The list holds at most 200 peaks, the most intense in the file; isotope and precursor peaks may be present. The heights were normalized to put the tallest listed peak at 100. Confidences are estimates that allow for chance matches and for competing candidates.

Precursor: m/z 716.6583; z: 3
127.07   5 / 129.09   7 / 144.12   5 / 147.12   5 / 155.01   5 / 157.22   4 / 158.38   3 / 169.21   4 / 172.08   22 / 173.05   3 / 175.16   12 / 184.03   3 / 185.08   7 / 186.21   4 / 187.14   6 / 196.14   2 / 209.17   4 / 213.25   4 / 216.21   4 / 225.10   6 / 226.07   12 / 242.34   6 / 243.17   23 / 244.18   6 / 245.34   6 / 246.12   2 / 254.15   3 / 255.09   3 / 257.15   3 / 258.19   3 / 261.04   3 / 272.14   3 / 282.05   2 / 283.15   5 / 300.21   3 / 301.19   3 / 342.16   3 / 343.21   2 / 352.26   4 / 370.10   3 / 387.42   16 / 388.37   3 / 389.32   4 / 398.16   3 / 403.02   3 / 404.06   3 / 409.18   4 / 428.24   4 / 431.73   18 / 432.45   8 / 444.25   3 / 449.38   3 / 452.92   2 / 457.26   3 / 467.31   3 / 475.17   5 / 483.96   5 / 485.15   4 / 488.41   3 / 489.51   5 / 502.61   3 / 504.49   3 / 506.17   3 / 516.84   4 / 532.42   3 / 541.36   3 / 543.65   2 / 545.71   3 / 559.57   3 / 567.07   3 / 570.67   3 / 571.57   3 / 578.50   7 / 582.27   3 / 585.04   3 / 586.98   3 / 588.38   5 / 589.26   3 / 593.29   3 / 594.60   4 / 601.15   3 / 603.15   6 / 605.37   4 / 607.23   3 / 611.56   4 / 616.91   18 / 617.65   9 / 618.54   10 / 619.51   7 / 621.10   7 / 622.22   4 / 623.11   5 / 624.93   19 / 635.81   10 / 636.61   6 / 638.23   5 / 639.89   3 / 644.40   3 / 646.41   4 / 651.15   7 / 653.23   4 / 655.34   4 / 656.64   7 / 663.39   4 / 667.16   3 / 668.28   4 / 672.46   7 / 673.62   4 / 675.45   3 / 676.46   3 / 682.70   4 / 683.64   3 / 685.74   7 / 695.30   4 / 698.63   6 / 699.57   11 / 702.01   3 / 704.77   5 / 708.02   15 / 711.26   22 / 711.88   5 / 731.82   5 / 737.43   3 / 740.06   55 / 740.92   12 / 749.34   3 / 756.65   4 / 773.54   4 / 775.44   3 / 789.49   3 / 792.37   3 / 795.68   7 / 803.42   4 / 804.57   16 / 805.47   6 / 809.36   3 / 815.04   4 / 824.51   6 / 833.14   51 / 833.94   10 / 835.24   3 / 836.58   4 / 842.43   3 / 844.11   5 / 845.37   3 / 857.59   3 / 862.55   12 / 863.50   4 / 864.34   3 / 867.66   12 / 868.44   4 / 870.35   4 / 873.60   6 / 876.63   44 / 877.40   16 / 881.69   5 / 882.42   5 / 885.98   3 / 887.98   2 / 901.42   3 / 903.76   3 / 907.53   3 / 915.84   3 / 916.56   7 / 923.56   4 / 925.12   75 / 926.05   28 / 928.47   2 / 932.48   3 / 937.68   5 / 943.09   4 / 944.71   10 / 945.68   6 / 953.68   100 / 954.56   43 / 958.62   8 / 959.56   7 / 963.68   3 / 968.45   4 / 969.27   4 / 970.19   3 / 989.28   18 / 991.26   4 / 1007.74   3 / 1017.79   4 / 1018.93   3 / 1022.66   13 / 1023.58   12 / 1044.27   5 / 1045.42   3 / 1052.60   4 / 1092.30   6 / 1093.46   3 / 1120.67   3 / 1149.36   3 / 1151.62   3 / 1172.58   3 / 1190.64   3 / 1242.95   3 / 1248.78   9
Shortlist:
#1 NGAGPSGEGGEEEDGFRDLVR - confident
PTMs: none
Chemical formula: C87H134N28O36
Calculated mass: 2146.9516 Da
Precursor error: +0.7 ppm
Explained intensity: 37%
Cleavages seen: 11 of 20
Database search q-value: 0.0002
Neutral mass: 2146.953 Da
Order not shown by the fragments: N1-G2, G9-E11, E12-D14, G15-D18, L19-V20
Peak identities: 172.08 -> b2, 175.16 -> y1, 226.07 -> b3-NH3, 243.17 -> b3, 300.21 -> b4, 387.42 -> y3, 388.37 -> y3 isotope, 431.73 -> y7²⁺, 541.36 -> b7, 618.54 -> y10²⁺, 740.06 -> y13²⁺, 804.57 -> y14²⁺, 833.14 -> y15²⁺, 862.55 -> y7, 863.50 -> y7 isotope, 867.66 -> y16-H2O²⁺, 876.63 -> y16²⁺, 925.12 -> y17²⁺, 944.71 -> y18-H2O²⁺, 953.68 -> y18²⁺, 989.28 -> y19²⁺

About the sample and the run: Sample from Arabidopsis thaliana. The study asks how CLE45 peptide signalling through the receptor kinase BAM3 regulates its downstream effector MAKR5 in Arabidopsis vascular development. MAKR5-GFP was immunoprecipitated from wild-type or bam3-2 backgrounds after mock or CLE45 treatment in three experiments (roots, seedlings, VISUAL-assay cotyledons). Interactors and MAKR5 phosphorylation were analysed by LC-MS/MS. Sample details: treatment: mock; material: seedlings; time: 2 h treatment; extract: anti-GFP immunoprecipitate, MAKR5 gel band 60-100 kDa. Digest: trypsin. MS used: Orbitrap Fusion. Fragment tolerance: 0.5 m/z.